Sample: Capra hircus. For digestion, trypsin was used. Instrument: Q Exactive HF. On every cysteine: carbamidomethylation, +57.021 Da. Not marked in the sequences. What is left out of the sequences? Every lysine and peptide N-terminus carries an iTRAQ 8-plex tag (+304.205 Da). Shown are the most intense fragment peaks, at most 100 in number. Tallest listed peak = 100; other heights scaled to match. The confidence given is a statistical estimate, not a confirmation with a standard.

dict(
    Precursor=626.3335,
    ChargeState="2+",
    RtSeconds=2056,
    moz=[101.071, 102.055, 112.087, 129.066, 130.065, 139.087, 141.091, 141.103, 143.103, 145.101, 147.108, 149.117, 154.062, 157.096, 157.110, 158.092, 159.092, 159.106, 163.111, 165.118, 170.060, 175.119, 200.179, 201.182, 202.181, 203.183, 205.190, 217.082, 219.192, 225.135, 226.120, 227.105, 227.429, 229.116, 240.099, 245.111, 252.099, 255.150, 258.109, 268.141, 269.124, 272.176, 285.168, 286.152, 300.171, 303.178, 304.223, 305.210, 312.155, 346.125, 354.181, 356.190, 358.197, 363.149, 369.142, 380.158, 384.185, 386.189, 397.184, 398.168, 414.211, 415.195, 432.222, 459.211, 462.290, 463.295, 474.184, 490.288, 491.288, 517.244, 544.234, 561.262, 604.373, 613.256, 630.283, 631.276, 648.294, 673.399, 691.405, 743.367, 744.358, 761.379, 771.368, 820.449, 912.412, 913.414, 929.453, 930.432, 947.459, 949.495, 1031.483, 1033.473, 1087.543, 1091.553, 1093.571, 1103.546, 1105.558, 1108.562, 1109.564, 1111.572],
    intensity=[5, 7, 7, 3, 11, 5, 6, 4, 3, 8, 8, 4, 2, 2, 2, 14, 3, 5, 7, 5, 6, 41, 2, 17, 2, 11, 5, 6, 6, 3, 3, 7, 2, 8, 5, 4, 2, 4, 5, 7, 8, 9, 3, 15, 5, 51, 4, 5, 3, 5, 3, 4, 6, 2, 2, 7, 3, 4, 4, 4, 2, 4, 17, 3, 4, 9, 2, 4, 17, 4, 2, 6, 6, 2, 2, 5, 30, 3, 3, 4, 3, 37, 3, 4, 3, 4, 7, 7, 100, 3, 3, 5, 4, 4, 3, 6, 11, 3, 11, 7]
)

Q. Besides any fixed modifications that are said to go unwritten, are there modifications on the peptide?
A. No reportable modification.

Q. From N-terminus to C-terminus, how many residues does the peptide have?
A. It has 7 residues.

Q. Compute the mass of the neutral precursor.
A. 1250.652 Da. Working: subtract the proton mass 1.00728 from the m/z, then multiply by 2.

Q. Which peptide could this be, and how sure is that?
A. WLSEEQR [99%]

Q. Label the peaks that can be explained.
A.
imm Q	101.071
imm E	102.055
imm R-NH3	112.087
y1-H2O	157.110
y1-NH3	158.092
imm W	159.092
y1	175.119
y2-H2O	285.168
y2-NH3	286.152
y2	303.178
internal SEE	346.125
y3-H2O	414.211
y3-NH3	415.195
y3	432.222
internal LSEE	459.211
a1	463.295
internal SEEQ	474.184
b1	491.288
y4-NH3	544.234
y4	561.262
b2	604.373
y5-H2O	630.283
y5-NH3	631.276
y5	648.294
b3-H2O	673.399
b3	691.405
y6-H2O	743.367
y6-NH3	744.358
y6	761.379
b4	820.449
b5	949.495

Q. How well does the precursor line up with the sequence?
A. By calculation the m/z is 626.3354, which means an error of -3.0 ppm.

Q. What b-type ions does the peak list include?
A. b1, b2, b3, b4 and b5.

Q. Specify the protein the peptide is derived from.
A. Complement C5 (A0A8C2PES8), residues 1273 to 1279; number of other genes with the same peptide: 1.